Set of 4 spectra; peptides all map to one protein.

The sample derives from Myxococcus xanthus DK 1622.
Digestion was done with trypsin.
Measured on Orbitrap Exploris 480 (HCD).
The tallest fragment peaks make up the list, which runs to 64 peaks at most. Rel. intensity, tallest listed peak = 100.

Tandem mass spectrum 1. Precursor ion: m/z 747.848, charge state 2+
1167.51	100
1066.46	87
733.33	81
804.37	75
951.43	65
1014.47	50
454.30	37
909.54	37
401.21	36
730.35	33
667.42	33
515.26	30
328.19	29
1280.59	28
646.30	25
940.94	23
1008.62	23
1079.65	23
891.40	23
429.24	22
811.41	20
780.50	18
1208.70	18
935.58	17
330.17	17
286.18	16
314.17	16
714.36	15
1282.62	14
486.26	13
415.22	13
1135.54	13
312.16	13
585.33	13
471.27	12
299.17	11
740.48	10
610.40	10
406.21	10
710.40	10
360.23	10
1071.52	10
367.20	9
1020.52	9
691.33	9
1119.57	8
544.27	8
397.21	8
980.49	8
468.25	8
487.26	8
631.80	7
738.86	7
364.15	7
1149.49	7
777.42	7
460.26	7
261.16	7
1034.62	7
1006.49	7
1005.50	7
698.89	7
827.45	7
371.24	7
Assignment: DVLTDFASMNPER [confident, 98%]
Peak annotations:
  1167.51 y10
  1066.46 y9
  733.33 y6
  804.37 y7
  951.43 y8
  401.21 y3
  515.26 y4
  328.19 b3
  1280.59 y11
  646.30 y5
  429.24 b4
  330.17 internal-LTD
  312.16 internal-LTD-H2O
  691.33 b6
  544.27 b5
  631.80 y11-H2O²⁺
  364.15 internal-TDF
  1149.49 y10-H2O
Likely also present: TALEAVEIGGVPIPK, charge 2, m/z 747.44; its peaks: b3 286.18, b4 415.22, y4 454.30, b5 486.26, y6 610.40, y7 667.42, y8 780.50, b8 827.45, y9 909.54, y11 1079.65, y12 1208.70

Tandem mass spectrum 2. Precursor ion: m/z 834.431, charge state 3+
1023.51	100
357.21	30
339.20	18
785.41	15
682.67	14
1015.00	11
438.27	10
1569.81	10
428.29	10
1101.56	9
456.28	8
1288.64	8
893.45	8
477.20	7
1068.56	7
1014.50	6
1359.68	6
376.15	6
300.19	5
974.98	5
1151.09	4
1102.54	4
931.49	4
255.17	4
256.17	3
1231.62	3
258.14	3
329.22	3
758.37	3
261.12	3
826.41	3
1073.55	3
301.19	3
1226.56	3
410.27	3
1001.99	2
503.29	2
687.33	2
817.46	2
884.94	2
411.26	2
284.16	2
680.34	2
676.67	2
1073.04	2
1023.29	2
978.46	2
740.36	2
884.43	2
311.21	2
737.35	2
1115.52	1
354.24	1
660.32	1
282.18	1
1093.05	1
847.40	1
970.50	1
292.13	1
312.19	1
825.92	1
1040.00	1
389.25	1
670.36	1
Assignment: TVVGVPYDTPIAGYHNNTVNTLR [confident, 99%]
Peak annotations:
  1023.51 y18²⁺
  357.21 b4
  339.20 b4-H2O
  785.41 y14²⁺
  1015.00 y18-NH3²⁺
  438.27 b5-H2O
  1569.81 y14
  428.29 a5
  1101.56 y20²⁺
  456.28 b5
  1288.64 y11
  893.45 y16²⁺
  477.20 internal-PYDT
  1068.56 y9
  1014.50 y18-H2O²⁺
  1359.68 y12
  376.15 internal-PYD
  300.19 b3
  974.98 y17²⁺
  1151.09 y21²⁺
  931.49 y8
  256.17 internal-VVG
  1231.62 y10
  329.22 a4
  261.12 internal-PY
  1073.55 y19²⁺ isotope
  503.29 y4
  687.33 internal-PYDTPI
  884.94 y16-NH3²⁺
  680.34 y12²⁺
  1073.04 y19²⁺
  282.18 b3-H2O
  1093.05 y20-NH3²⁺
  292.13 internal-AGY
  312.19 internal-TPI
  389.25 y3

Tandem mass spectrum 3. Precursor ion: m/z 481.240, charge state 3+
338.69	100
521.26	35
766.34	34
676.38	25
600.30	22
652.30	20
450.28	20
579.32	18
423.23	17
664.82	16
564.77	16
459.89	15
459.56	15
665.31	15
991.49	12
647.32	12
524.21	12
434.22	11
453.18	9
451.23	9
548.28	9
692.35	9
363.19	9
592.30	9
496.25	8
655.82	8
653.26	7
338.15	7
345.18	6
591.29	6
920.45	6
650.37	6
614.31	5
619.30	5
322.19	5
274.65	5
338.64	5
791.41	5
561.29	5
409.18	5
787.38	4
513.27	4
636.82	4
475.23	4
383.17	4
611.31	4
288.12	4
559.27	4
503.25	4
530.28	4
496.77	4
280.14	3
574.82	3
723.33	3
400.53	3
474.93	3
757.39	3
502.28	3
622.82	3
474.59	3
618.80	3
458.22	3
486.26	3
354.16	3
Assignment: LEAHAEDPEFRK [confident, 99%]
Peak annotations:
  338.69 y5²⁺
  766.34 b7
  676.38 y5
  600.30 y10²⁺
  450.28 y3
  579.32 y4
  423.23 a4
  664.82 y11²⁺
  564.77 y9²⁺
  991.49 y8
  453.18 internal-HAED
  451.23 b4
  496.25 y8²⁺
  655.82 y11-H2O²⁺
  338.15 internal-EAH
  591.29 y10-H2O²⁺
  920.45 y7
  791.41 y6
  409.18 internal-EAHA
  280.14 internal-AHA
  400.53 y10³⁺
Likely also present: AEKETLDKQASAMSAESK, charge 4, m/z 481.74; its peaks: y3 363.19, y4 434.22, y5 521.26, b5 559.27, y6 652.30, y7 723.33

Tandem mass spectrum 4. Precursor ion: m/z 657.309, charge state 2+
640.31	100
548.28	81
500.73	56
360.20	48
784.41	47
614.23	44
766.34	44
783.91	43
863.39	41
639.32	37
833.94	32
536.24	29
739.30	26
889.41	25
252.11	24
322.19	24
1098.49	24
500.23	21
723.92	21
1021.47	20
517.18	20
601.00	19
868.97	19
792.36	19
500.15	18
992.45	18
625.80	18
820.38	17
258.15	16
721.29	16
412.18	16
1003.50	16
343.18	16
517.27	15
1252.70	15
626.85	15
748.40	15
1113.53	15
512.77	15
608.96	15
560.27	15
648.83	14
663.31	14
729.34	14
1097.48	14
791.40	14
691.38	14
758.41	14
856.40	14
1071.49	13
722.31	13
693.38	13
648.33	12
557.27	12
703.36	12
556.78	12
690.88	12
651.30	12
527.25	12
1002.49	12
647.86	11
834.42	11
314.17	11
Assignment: LEAHAEDPEFR [confident, 99%]
Peak annotations:
  548.28 y4
  500.73 y8²⁺
  766.34 b7
  863.39 b8
  536.24 y9²⁺
  322.19 y2
  792.36 y6
  663.31 y5
  1071.49 y9
  651.30 b6
  527.25 y9-H2O²⁺
  314.17 b3

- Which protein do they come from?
  Alpha-1,4 glucan phosphorylase (glgP, Q1D055).

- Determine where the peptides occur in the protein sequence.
  TVVGVPYDTPIAGYHNNTVNTLR (229-251), DVLTDFASMNPER (467-479), LEAHAEDPEFR (522-532), LEAHAEDPEFRK (522-533).

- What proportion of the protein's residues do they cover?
  48 out of 834 residues (6%).